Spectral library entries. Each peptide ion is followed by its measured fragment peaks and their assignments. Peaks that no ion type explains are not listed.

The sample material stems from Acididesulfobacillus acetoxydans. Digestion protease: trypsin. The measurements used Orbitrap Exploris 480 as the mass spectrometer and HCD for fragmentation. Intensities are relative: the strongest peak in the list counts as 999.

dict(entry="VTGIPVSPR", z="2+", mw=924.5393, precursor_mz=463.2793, Mz=[173.129, 175.120, 201.125, 240.136, 255.147, 258.145, 278.168, 458.273, 555.328, 725.435, 826.477], ab=[181, 96, 121, 274, 47, 91, 73, 38, 999, 238, 75], annotation=["a2+", "y1+", "b2+", "b3-H2O+", "y2-NH3+", "b3+", "y5++", "y4+", "y5+", "y7+", "y8+"])
Reliability: 99%

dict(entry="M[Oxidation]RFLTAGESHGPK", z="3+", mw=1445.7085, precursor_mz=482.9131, Mz=[102.056, 110.072, 120.081, 129.103, 130.087, 147.114, 244.168, 263.146, 301.190, 333.178, 356.176, 359.692, 391.696, 438.251, 451.214, 525.284, 536.307, 564.303, 647.335, 654.326, 665.351, 711.343, 782.386], ab=[389, 135, 711, 612, 129, 220, 254, 95, 252, 224, 307, 124, 179, 151, 312, 264, 152, 513, 308, 118, 388, 999, 602], annotation=["Imm-E", "Imm-H", "Imm-F", "y1-H2O+", "y1-NH3+", "y1+", "y2+", "y5++", "y3+", "b5++", "y7++", "b6-H2O++", "y8++", "y4+", "b3+", "y5+", "a4+", "b4+", "b5-H2O+", "y6+", "b5+", "y7+", "y8+"])
Reliability: 99%